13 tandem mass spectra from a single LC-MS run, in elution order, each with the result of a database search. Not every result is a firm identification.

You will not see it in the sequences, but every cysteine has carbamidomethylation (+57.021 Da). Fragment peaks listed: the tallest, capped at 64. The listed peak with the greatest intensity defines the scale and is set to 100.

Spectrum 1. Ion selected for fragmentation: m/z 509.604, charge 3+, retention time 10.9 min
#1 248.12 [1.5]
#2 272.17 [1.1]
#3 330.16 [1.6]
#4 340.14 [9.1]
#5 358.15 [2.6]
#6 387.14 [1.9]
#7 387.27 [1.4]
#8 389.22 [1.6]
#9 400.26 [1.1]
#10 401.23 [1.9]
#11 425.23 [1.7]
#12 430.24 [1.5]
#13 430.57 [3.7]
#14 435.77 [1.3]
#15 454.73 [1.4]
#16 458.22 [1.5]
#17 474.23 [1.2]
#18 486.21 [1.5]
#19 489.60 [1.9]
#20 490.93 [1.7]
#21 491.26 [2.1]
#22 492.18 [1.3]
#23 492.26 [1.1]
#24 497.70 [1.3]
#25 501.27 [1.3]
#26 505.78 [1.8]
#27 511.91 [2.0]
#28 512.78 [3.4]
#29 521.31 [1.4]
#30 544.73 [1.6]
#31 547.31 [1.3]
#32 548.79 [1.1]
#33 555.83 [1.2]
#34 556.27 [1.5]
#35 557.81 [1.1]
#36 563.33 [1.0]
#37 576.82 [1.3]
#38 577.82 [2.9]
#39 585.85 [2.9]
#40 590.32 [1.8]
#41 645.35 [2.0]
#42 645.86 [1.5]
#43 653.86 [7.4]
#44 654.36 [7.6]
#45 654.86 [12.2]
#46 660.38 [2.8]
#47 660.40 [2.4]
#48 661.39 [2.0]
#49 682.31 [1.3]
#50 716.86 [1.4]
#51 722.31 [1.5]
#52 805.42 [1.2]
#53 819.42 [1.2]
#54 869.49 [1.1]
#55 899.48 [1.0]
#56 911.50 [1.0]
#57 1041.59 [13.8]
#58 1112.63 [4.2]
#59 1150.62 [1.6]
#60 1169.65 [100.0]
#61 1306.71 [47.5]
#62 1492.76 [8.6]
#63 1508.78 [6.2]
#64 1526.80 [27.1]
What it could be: not identified

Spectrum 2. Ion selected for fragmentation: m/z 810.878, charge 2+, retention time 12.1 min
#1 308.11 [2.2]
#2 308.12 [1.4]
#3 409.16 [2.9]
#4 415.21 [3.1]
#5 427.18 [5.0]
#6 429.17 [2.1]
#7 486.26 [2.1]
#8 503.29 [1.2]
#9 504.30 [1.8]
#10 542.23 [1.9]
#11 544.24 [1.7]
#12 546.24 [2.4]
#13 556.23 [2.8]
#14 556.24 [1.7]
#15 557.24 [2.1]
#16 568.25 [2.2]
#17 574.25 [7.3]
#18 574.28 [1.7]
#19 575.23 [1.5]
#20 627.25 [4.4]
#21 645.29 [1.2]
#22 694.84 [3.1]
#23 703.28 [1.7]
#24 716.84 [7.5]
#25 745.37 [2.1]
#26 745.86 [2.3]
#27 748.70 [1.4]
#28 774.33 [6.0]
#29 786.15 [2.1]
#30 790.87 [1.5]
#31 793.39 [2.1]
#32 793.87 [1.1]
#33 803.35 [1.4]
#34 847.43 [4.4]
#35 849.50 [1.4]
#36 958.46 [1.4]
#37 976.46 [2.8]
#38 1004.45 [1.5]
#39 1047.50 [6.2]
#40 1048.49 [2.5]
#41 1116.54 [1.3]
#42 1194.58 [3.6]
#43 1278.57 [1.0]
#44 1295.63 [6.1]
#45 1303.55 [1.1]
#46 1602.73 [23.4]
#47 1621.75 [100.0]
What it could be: none found

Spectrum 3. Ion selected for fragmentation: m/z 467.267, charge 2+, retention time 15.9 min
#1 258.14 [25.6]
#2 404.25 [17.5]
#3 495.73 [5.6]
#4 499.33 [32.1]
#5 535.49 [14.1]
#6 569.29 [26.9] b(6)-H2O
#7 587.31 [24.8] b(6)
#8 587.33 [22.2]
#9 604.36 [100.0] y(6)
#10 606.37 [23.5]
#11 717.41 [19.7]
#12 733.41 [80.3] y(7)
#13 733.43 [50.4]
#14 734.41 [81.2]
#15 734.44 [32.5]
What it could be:
  ISEGSISLK 0.80
  something else 0.20

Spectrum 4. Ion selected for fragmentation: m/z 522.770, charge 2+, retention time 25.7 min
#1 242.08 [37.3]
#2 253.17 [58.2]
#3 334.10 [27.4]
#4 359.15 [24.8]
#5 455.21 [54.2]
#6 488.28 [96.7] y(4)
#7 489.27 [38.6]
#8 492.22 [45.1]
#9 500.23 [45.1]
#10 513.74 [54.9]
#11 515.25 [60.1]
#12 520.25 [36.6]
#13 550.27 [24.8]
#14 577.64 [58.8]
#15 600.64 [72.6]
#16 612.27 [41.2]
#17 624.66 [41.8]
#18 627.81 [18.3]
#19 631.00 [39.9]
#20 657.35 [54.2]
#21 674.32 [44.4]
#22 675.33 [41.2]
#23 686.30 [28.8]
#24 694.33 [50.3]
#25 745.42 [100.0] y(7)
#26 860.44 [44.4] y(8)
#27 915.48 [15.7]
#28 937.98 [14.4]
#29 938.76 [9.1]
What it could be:
  SPDSGIIEAR 0.80
  something else 0.20

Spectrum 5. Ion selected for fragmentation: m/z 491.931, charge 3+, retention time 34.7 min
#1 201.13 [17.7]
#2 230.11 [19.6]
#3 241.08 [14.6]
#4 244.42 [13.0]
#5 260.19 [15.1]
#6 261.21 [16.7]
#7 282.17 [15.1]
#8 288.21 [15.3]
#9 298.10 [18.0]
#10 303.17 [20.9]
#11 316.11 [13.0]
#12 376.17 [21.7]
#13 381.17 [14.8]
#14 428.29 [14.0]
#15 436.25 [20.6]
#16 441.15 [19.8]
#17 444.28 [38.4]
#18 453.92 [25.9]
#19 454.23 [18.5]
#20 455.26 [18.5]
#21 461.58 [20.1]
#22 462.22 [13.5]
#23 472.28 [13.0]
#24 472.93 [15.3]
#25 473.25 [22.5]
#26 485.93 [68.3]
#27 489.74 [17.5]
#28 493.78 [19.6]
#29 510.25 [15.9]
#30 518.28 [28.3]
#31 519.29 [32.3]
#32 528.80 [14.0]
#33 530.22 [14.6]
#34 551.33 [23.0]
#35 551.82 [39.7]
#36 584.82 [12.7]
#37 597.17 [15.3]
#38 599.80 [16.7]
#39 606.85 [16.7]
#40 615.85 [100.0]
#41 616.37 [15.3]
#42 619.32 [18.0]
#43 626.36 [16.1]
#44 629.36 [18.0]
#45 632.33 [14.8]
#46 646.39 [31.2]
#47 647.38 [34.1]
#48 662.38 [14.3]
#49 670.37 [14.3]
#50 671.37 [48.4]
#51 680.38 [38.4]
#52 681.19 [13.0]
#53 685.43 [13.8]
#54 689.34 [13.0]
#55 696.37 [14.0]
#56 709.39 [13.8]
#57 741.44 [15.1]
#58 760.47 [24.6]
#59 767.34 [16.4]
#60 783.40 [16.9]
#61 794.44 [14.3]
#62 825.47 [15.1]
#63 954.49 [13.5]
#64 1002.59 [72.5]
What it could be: none found

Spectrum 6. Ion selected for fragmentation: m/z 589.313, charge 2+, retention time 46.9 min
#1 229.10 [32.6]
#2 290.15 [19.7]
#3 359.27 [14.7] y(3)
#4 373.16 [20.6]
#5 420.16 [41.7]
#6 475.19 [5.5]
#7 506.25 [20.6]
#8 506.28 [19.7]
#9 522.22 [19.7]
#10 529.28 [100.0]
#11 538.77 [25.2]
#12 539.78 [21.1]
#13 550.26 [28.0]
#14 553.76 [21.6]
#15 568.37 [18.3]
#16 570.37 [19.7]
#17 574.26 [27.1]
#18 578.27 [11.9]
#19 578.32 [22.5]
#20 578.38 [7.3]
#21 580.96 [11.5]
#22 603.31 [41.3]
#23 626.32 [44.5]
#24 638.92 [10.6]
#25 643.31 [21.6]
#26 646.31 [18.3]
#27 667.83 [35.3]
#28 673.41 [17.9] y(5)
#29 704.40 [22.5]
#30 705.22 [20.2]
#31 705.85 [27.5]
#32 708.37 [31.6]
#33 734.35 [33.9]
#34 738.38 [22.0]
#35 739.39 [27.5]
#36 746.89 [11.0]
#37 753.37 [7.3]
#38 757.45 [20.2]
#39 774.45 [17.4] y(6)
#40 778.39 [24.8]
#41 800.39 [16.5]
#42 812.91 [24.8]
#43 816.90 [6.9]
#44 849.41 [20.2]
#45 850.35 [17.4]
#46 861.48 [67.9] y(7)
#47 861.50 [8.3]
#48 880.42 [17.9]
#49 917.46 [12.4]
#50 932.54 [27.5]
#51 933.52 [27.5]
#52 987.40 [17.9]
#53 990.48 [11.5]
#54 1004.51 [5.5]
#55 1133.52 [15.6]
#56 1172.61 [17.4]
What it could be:
  TGSASTWQLVK 0.75
  something else 0.25

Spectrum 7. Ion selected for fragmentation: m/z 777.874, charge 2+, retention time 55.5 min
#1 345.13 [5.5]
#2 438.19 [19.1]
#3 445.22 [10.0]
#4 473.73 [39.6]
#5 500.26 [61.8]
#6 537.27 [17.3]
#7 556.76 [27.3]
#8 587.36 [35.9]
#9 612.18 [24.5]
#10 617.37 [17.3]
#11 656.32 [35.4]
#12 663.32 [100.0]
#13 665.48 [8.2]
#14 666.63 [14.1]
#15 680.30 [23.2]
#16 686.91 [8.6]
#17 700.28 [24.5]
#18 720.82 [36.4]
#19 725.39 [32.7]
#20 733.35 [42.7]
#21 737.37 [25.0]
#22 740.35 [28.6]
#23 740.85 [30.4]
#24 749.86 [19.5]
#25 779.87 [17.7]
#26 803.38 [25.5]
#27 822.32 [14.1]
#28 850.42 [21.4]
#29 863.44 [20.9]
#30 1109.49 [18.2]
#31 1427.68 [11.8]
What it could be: no reliable match

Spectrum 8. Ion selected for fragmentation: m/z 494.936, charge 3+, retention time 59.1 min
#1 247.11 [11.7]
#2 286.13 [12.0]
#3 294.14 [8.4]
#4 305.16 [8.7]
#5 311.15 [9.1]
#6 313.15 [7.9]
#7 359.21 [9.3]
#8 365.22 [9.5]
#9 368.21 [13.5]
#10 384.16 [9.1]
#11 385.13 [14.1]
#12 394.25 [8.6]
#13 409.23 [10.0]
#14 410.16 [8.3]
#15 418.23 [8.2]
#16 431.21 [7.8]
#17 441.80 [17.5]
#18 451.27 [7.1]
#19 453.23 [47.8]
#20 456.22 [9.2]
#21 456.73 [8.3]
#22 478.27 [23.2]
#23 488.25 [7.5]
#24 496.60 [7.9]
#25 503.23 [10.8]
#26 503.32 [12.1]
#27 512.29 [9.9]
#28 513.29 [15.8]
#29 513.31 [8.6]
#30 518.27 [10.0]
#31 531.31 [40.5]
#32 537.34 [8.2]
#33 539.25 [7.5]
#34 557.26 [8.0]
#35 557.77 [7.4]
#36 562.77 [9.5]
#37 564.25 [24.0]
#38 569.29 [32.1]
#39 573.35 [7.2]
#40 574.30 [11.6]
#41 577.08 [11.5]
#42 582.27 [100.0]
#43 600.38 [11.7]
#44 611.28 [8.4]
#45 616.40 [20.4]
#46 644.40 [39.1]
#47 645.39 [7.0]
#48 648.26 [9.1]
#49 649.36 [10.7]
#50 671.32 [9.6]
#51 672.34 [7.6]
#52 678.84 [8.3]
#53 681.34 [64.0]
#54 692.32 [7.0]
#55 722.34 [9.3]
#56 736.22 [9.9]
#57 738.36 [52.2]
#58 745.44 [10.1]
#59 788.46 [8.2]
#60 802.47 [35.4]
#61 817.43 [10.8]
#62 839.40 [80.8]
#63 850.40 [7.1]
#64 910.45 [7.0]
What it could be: none found

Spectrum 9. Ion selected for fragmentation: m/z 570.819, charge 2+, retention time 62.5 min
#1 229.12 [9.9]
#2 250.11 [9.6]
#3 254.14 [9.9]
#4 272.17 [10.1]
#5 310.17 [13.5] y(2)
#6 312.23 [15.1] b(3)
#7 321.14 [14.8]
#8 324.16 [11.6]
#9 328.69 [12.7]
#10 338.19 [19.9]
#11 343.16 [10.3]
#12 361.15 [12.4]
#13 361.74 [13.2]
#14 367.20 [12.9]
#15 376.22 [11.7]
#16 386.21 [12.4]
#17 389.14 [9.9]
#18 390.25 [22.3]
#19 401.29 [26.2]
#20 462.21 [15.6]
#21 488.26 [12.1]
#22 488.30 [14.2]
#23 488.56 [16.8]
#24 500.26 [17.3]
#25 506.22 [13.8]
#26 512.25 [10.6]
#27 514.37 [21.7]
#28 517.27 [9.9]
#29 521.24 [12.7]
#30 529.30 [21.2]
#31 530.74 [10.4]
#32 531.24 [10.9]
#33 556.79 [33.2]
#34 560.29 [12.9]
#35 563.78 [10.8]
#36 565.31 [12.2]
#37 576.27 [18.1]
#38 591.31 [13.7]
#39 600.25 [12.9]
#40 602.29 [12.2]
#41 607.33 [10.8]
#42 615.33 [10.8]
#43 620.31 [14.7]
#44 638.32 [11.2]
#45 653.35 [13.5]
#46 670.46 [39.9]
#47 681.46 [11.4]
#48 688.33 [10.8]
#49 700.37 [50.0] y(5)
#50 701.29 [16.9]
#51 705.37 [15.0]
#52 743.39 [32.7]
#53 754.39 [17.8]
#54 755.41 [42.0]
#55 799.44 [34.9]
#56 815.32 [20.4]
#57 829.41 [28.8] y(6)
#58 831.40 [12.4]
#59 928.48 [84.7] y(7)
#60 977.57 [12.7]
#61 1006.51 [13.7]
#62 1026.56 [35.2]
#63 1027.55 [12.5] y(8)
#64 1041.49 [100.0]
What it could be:
  IVVENYLKY 0.85
  something else 0.15
Probably mixed in: ILDRGEAGDNVGLLLR, 3+, precursor 570.99. Ions: 401.29 (y(3)); 514.37 (y(4)); 670.46 (y(6)); 1041.49 (b(10))

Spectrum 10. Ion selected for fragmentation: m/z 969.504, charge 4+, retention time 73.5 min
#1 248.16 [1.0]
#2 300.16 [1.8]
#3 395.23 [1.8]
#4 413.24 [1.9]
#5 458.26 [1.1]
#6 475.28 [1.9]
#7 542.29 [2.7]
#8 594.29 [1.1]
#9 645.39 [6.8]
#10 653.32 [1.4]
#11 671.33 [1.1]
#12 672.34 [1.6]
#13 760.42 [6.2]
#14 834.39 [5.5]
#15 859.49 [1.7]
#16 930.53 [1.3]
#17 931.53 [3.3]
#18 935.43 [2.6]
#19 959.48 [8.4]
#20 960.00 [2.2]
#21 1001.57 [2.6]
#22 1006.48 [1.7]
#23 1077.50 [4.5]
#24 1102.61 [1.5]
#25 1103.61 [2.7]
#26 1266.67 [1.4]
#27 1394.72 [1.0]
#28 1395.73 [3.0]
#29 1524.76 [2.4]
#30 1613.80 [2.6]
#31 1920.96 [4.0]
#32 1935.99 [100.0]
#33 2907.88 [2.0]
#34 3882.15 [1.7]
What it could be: not identified
Several fragments fit a peptide of similar m/z: TPTIEEYTAAVDGINLTK, 2+, precursor 968.50. Ions: 248.16 (y(2)); 300.16 (b(3)); 475.28 (y(4)); 645.39 (y(6)); 760.42 (y(7)); 834.39 (b(7)); 859.49 (y(8)); 935.43 (b(8)); 1001.57 (y(10)); 1006.48 (b(9)); 1077.50 (b(10)); 1102.61 (y(11)); 1394.72 (y(13))

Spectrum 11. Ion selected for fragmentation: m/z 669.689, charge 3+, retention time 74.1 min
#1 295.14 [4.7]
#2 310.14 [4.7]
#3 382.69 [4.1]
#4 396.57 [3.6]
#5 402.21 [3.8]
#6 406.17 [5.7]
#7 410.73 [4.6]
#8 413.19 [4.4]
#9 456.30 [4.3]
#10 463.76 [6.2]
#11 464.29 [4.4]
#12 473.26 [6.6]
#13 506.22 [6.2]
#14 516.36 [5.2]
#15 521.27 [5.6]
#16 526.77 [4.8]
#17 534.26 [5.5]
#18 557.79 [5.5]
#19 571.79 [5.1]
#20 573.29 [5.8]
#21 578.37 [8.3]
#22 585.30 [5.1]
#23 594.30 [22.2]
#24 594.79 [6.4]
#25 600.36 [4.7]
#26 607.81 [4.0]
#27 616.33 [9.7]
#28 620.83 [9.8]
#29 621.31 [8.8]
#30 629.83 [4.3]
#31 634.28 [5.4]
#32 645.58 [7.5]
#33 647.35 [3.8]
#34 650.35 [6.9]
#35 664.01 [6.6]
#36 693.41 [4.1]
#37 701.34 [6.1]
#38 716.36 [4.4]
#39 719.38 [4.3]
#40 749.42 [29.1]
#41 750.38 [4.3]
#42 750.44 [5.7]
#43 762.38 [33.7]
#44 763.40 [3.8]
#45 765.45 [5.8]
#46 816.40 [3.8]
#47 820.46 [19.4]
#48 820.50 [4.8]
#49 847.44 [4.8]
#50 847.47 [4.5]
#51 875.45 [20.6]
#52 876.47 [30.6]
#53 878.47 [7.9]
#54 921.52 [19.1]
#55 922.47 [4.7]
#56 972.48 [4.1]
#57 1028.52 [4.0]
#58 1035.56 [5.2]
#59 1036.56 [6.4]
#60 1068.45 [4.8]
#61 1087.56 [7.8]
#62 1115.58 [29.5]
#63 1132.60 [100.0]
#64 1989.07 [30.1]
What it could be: unassigned

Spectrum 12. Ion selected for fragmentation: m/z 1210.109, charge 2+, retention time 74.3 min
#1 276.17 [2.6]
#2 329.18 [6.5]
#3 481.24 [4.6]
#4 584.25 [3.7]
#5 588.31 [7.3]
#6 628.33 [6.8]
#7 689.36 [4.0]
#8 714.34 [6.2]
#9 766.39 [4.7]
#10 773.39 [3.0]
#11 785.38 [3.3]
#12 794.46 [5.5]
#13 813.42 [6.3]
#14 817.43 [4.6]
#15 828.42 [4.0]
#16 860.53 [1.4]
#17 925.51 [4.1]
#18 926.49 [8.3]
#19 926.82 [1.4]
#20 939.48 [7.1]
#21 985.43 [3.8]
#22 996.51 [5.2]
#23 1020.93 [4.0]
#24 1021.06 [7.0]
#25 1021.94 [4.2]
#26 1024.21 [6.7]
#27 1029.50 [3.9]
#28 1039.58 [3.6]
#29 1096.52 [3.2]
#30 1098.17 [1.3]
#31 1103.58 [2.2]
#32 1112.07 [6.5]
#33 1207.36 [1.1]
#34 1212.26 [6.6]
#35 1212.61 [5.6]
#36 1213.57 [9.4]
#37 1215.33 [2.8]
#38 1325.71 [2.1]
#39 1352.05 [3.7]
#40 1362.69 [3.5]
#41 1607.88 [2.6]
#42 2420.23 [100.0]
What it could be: no reliable match

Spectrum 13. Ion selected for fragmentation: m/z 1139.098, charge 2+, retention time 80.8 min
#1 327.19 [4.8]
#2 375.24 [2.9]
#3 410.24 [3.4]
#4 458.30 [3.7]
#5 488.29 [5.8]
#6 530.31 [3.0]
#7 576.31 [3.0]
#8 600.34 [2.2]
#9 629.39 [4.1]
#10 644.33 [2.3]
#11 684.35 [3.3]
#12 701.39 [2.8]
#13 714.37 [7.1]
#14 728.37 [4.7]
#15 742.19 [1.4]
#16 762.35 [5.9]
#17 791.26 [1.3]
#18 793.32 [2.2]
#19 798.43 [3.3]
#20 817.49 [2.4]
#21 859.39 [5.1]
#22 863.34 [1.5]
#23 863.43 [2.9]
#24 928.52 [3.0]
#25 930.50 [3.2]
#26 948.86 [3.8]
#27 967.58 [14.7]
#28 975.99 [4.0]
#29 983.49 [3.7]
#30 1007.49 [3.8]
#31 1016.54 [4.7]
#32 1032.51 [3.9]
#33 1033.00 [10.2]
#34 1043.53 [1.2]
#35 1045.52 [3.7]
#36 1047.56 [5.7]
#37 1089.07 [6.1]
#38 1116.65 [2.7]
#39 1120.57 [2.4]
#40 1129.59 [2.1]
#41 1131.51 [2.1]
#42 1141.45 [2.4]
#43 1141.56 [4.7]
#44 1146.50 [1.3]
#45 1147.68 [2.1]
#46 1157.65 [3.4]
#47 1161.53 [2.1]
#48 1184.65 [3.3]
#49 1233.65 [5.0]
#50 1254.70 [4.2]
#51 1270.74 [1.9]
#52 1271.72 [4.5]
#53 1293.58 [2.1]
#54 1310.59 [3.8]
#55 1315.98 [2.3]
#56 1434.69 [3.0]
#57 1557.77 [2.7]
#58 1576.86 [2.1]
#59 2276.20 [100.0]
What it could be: unidentified

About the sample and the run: The biological material was derived from Flavobacterium johnsoniae. Experimental condition: medium: CYE medium. The protein sample was treated with trypsin for digestion. The instrument used was timsTOF Pro.